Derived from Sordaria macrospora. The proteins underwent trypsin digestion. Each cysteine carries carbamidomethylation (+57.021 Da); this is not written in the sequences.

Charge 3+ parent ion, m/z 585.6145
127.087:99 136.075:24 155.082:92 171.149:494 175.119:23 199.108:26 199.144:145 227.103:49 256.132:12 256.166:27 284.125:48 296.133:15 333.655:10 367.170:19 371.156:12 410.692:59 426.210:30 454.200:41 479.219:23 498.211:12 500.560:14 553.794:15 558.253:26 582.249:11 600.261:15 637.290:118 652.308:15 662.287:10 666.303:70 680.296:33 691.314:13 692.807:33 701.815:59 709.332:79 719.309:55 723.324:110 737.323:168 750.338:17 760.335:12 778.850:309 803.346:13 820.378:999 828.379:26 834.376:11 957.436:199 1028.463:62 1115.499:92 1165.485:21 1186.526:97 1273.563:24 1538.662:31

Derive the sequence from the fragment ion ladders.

Precursor m/z = 585.6145, charge = 3+, neutral mass = 1753.822 Da.

The y-ion series, read from the C-terminus, with a start of 19.018 (water plus a proton):
y1 175.119: +156.101 = R
y3 498.211: +323.092 = a gap that could be C(+57.02) + Y
y5 666.303: +168.092 = a gap that could be A + P
y6 723.324: +57.021 = G
y7 820.378: +97.054 = P
y8 957.436: +137.058 = H
y9 1028.463: +71.027 = A
y10 1115.499: +87.036 = S
y11 1186.526: +71.027 = A
y12 1273.563: +87.037 = S
MH+ minus the last y ion: 481.27 = a gap, not read here

Reading the b ions from the N-terminus, with a proton (1.007) as the start:
b2 199.144: +198.137 = a mass that would fit V + V
b3 256.166: +57.022 = G

Given the precursor mass, the b ion at 256.166 and the y ion at 1273.563 break bonds that are 226.11 apart: a gap that could be E + P

What the steps support is <gap 198.137>G<gap 226.11>SASAHPG<gap 168.092><gap 323.092>R; they leave the rest open.

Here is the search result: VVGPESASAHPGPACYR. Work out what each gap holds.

VV weighs 198.137, for the gap of 198.137.
PE weighs 226.095, for the gap of 226.11.
PA weighs 168.090, for the gap of 168.092.
C(+57.02)Y weighs 323.094, for the gap of 323.092.
Its calculated mass is 1753.821 Da, and the precursor gives 1753.822.

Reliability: confident, 99%
Matched peaks: y7 at 820.378 | a2 at 171.149 | y15(2+) at 778.850 | y8 at 957.436 | b2 at 199.144 | y12(2+) at 637.290 | y6 at 723.324 | internal GP-CO at 127.087 | y11 at 1186.526 | y10 at 1115.499 | internal GP at 155.082 | b15(2+) at 709.332 | y5 at 666.303 | y9 at 1028.463 | y13(2+) at 701.815 | y7(2+) at 410.692 | internal PE at 227.103 | internal GPE at 284.125 | y13-H2O(2+) at 692.807 | y15-H2O at 1538.662 | b3 at 256.166 | y16(2+) at 828.379 | internal PE-CO at 199.108 | y10(2+) at 558.253 | y12 at 1273.563 | imm(Y) at 136.075 | y1 at 175.119 | y8(2+) at 479.219 | internal ASAH at 367.170 | y14(2+) at 750.338 | internal SAH at 296.133 | y14(3+) at 500.560 | y7-NH3 at 803.346 | y3 at 498.211 | internal GPES at 371.156 | y5(2+) at 333.655